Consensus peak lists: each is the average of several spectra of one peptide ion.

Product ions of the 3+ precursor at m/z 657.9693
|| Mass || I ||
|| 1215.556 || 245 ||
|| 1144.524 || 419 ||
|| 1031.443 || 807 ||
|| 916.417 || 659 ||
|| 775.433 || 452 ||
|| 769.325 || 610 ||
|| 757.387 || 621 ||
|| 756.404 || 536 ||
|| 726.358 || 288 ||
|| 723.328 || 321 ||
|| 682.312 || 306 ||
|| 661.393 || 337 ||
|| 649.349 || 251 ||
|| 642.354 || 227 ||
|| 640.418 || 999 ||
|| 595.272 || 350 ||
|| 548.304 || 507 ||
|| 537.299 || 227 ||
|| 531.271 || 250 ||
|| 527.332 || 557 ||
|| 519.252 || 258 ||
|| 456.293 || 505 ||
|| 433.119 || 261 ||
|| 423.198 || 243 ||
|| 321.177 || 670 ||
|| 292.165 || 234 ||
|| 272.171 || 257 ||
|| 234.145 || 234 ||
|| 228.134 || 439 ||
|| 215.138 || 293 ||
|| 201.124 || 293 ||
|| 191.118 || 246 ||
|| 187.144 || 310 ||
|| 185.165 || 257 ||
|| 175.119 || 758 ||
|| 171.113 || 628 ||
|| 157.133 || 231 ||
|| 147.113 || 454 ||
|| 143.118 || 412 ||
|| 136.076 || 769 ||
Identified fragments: 175.12 (y1), 769.33 (y15-H2O++), 595.27 (y5), 723.33 (y6), 187.14 (a2), 215.14 (b2), 531.27 (y5-CH4SO)
Assignment: LTDSGTGAVTQSMQAAM[+15.9949]MR
Confidence in the match: 35%
Also possible: LTDSGTGAVTQSMQAAMM[+15.9949]R, probability 25%; anything else, probability 40%

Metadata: The sample material stems from Escherichia coli. MS2 fragmentation method: HCD.